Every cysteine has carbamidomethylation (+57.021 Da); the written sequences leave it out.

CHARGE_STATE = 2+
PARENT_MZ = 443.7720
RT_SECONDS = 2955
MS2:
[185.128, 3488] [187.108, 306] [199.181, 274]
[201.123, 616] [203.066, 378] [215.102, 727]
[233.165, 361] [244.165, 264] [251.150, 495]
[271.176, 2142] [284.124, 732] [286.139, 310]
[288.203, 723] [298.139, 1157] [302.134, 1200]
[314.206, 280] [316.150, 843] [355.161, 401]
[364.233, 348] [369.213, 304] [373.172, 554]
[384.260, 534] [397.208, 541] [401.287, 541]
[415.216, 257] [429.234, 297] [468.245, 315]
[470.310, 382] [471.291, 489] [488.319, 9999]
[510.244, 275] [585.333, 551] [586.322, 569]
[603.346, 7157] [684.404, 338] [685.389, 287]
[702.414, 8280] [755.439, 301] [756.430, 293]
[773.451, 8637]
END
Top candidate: IAVDSLLR
Match confidence: firm, 99%
Next best: none close
Mods: none; Elemental formula: C39H71N11O12; Mass error: +1.2 ppm; Explained intensity: 94%; Backbone bonds with an ion: 6 of 7; Organism: Leishmania mexicana; Observed mass: 885.529 Da; Order not fixed by the main ion series: L7-R8
Marked peaks: 185.128 (b2+), 187.108 (int(VD-CO)), 201.123 (int(SL)), 203.066 (int(DS)), 215.102 (int(VD)), 271.176 (y2-NH3+), 284.124 (int(VDS-H2O)), 286.139 (int(AVD)), 288.203 (y2+), 298.139 (int(DSL-H2O)), 302.134 (int(VDS)), 314.206 (int(SLL)), 316.150 (int(DSL)), 373.172 (int(AVDS)), 384.260 (y3-NH3+), 401.287 (y3+), 415.216 (int(VDSL)), 429.234 (int(DSLL)), 468.245 (b5-H2O+), 470.310 (y4-H2O+), 471.291 (y4-NH3+), 488.319 (y4+), 585.333 (y5-H2O+), 586.322 (y5-NH3+), 603.346 (y5+), 684.404 (y6-H2O+), 685.389 (y6-NH3+), 702.414 (y6+), 755.439 (y7-H2O+), 756.430 (y7-NH3+), 773.451 (y7+)

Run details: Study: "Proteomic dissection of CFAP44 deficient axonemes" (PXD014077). Organism: Leishmania mexicana MHOM/GT/2001/U1103. Experimental condition: strain: MHOM/GT/2001/U1103 Cas9 T7; material: flagellar skeletons (axonemes) of promastigotes; genotype: parental (Cas9 T7); extract: detergent- and salt-insoluble flagellar skeleton fraction. The digestion used trypsin. Acquisition details: instrument Q Exactive, fragmentation HCD.